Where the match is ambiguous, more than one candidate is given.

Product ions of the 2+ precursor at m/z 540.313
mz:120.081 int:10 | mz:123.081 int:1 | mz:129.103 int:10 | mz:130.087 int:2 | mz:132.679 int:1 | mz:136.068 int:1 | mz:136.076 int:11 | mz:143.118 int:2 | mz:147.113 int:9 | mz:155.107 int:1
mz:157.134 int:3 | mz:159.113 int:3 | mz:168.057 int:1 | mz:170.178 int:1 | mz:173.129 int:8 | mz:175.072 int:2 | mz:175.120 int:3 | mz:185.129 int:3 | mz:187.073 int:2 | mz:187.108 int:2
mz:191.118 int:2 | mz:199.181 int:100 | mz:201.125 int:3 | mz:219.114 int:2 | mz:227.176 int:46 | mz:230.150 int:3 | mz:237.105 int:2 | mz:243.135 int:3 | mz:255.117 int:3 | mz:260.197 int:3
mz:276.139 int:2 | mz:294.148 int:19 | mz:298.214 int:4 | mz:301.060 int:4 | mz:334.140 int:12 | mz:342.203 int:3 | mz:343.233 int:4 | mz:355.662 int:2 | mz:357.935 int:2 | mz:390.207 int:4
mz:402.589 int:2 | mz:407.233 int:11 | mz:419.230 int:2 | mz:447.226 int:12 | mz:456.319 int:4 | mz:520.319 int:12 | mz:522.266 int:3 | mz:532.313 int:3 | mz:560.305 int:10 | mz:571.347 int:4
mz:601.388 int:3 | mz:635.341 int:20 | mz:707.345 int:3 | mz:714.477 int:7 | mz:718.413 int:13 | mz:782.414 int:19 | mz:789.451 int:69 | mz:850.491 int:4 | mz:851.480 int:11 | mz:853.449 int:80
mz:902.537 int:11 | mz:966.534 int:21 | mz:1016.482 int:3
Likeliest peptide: ILAFDLLM(ox)K
Posterior probability: 99%
Alternative assignments: none close
Modified residues: oxidation on M8
Elemental formula: C51H86N10O13S
Matched intensity: 84%
Backbone bonds with an ion: 8 of 8
Species: Homo sapiens
Observed mass: 1078.611 Da
Stretches of unproven order: none
Fragment assignments: a2 at 199.181; y7 at 853.449; y7-64 at 789.451; b2 at 227.176; y8 at 966.534; y5 at 635.341; y2 at 294.148; y6 at 782.414; y6-64 at 718.413; int(AFD) at 334.140; y4 at 520.319; int(LAFD) at 447.226; y8-64 at 902.537; y3 at 407.233; imm. F at 120.081; b5 at 560.305; y1-18 at 129.103; y1 at 147.113; y5-64 at 571.347; b3 at 298.214; y4-64 at 456.319; y3-17 at 390.207; y3-64 at 343.233; int(LA-28) at 157.134; int(LA) at 185.129; y2-64 at 230.150; int(DLL) at 342.203; a5 at 532.313; y2-18 at 276.139; y1-17 at 130.087; int(AF-28) at 191.118; int(AF) at 219.114

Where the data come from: Source species: Homo sapiens. Recorded for this sample: run type: fraction series; strain: HEK293; material: cells; dose: 250 µg peptide; fraction: 03. Protease used: trypsin. The experiment used HCD for fragmentation.